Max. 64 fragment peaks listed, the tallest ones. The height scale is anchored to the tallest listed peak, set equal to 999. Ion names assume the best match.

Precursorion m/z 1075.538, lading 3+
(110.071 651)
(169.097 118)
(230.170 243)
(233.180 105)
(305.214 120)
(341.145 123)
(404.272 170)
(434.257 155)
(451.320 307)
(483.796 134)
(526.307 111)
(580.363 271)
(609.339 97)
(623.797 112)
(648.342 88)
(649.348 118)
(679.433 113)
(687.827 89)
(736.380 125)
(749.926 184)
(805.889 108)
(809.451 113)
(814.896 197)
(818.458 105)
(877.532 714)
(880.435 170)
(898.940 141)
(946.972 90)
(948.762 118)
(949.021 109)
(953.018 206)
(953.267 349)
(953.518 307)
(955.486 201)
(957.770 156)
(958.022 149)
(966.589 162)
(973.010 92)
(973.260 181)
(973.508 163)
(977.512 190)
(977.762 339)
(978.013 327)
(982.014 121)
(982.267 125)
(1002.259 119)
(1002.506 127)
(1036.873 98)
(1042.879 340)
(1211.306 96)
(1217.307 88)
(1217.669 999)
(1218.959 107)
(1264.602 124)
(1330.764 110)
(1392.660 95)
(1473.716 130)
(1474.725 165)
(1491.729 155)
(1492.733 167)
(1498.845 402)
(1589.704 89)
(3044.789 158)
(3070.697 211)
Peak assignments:
110.071	imm(H)
169.097	internal-PA
305.214	tag ion
341.145	internal-PNE
434.257	b1
451.320	y1
580.363	y2
609.339	y8++
649.348	b3
679.433	y3
736.380	b4
749.926	y11++
809.451	y12-H2O++
814.896	b13-H3PO4++
818.458	y12++
877.532	y5
880.435	b6
898.940	b15-H3PO4++
955.486	b16-H3PO4++
1042.879	p-H3PO4+++
1217.669	y8
1264.602	b10-H3PO4
1330.764	y9
1392.660	b11-H3PO4
1491.729	b12-H3PO4
1492.733	b12-H3PO4 13C
1498.845	y11
1589.704	b12
Match: [+304.2071]-ENTSGSS[+79.9663]SLDQVHPALPNEPTVEK[+304.2071] (tentative); alternatively [+304.2071]-ENTSGSSS[+79.9663]LDQVHPALPNEPTVEK[+304.2071] (tentative)
The fragments leave the site open.

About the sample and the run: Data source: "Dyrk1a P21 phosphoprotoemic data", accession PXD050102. The biological source of the sample is Mus musculus. The sample: material: whole brain; time: postnatal day 21; extract: phosphopeptide immunoaffinity enrichment. Peptides were produced with trypsin as the protease. Fragmentation by HCD; spectra measured on Orbitrap Fusion.